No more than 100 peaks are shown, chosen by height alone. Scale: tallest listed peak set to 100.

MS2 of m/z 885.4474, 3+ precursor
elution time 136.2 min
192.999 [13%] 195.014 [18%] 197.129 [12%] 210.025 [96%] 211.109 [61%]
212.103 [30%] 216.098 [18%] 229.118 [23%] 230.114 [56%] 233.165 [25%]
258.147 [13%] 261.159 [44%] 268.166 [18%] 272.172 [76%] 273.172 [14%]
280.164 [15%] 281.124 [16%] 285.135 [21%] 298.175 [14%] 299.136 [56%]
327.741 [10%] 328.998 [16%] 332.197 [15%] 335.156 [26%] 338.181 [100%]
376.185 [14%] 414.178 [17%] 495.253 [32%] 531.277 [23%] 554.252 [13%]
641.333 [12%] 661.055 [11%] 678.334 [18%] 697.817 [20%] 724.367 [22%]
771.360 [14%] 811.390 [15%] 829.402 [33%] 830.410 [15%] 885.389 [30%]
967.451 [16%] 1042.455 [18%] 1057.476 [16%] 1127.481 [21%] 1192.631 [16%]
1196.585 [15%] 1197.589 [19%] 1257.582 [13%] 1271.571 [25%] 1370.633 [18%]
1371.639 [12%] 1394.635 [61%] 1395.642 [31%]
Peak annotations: 335.16 -> y4, 531.28 -> y6 +PV, 829.40 -> y9 +PNS, 261.16 -> b2 +FL, 332.20 -> b3 +A, 678.33 -> b6 +SMQ, 1042.46 -> b9 +SNY, 1271.57 -> b11 +TQ, 1370.63 -> b12 +V, 216.10 -> y3-H2O, 811.39 -> y9-H2O, 233.17 -> a2, 212.10 -> int TGA-H2O, 230.11 -> int TGA, 280.16 -> int PVT-H2O, 281.12 -> int PNS-H2O, 298.18 -> int PVT, 299.14 -> int PNS, 495.25 -> int PNSPV, 830.41 -> y9 M+1, 1371.64 -> b12 M+1
Ranking: {"FLASMQSNYTQVITQLPNSPVTGAS": "90%"}
PTMs: none | Elemental formula: C116H184N30O39S | Monoisotopic mass: 2653.3058 Da | Mass error: +5.5 ppm | Bonds covered: 9 of 24 | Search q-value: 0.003 | Species: Leishmania tarentolae

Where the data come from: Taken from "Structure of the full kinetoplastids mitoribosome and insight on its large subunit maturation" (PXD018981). Species in the dataset: Leishmania tarentolae and Trypanosoma cruzi cruzi. The protease used was trypsin. Spectra were acquired on Q Exactive.